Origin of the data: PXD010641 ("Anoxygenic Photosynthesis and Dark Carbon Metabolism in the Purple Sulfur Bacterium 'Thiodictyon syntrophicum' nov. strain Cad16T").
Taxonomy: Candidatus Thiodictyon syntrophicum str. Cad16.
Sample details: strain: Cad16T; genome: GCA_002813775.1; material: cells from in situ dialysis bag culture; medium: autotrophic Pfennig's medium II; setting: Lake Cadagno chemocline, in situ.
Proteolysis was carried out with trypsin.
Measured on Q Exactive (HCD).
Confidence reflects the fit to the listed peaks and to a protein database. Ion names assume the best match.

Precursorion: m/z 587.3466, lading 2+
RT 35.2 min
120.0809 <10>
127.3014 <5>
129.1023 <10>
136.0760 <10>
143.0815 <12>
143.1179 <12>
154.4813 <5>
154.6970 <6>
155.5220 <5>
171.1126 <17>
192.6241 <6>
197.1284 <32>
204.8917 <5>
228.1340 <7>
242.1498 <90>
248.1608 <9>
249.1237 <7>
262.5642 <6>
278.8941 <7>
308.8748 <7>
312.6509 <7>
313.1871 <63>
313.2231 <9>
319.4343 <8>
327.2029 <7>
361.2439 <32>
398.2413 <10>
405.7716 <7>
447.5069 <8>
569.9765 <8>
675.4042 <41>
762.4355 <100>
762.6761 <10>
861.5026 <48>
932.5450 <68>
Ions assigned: y8 762.4355, b3 242.1498, y10 932.5450, b4 313.1871, y9 861.5026, y7 675.4042, y3 361.2439, int AV 171.1126, b2 143.0815, int AV-CO 143.1179, y1-H2O 129.1023, y2 248.1608
ID: AAVAVSGSAVITK
Reliability: very strong, 99%
Modified residues: none
Elemental formula: C51H92N14O17
Precursor mass error: +1.8 ppm
Protein match: Pilus assembly protein PilM (THSYN_10320, A0A2K8U6T0)
Location: 81-93
Observed mass: 1172.679 Da
Residues the ladder does not order: G7-V10, T12-K13